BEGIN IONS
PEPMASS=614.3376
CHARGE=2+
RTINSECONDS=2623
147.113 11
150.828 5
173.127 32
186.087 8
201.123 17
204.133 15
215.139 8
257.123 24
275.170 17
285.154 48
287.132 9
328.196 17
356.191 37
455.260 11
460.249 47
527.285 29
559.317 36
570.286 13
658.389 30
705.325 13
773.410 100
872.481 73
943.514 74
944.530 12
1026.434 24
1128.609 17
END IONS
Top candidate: VGQAVDVVGQAGK
Assignment confidence: almost certain
Molecular formula: C52H90N16O18 | Error: -1.0 ppm | Matched intensity: 81% | Bond coverage: 9 of 12 | Protein match: 26S proteasome non-ATPase regulatory subunit 2 (PSMD2, Q13200) | Position in protein: 846-858 | Taxon: Homo sapiens | Residues the ladder does not order: V1-Q3, G9-Q10
Ions assigned:
147.113 → y1
186.087 → int GQ
204.133 → y2
257.123 → int GQA
275.170 → y3
285.154 → b3
328.196 → a4
356.191 → b4
455.260 → b5
460.249 → y5
527.285 → y11-H2O(2+)
559.317 → y6
570.286 → b6
658.389 → y7
773.410 → y8
872.481 → y9
943.514 → y10

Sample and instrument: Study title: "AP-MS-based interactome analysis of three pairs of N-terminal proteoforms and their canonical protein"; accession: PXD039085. Source organism: Homo sapiens. Conditions of this sample: strain: HEK293T; material: cells (anti-FLAG pull-down from lysate); treatment: bait PAIP1-FLAG canonical (full-length). Protein cleavage by trypsin. Instrument = Q Exactive HF; fragmentation = HCD.